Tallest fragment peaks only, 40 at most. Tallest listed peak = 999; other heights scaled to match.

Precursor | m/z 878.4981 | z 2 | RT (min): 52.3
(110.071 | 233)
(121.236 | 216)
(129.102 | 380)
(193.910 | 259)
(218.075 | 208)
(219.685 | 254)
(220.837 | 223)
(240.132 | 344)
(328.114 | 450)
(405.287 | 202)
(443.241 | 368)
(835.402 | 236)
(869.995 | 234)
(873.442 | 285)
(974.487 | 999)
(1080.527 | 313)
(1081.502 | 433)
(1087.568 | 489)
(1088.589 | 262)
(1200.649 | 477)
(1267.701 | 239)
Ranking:
- QKWLLLTGISAQQNR 90%
Formula: C78H130N24O22 | Matched intensity: 37% | Cleavages seen: 4 of 14 | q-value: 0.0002 | Source protein: Clathrin heavy chain 1 (CLTC, Q00610) | Taxon: Homo sapiens | Residues the ladder does not order: Q1-L4, G8-R15
Fragment ions:
m/z 240.132: b2-NH3+
m/z 873.442: y8+
m/z 974.487: y9+
m/z 1087.568: y10+
m/z 1200.649: y11+

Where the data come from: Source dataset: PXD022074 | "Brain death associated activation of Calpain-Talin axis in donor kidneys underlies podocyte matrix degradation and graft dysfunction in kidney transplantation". The sample under study is from Homo sapiens. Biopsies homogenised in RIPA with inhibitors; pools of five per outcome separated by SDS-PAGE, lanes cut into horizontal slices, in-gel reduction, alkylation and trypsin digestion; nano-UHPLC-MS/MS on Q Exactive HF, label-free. Sample conditions: run type: fraction series; material: kidney cortex biopsy, pooled; fraction: gel slice 05. Proteolysis was carried out with trypsin. Run on Q Exactive HF.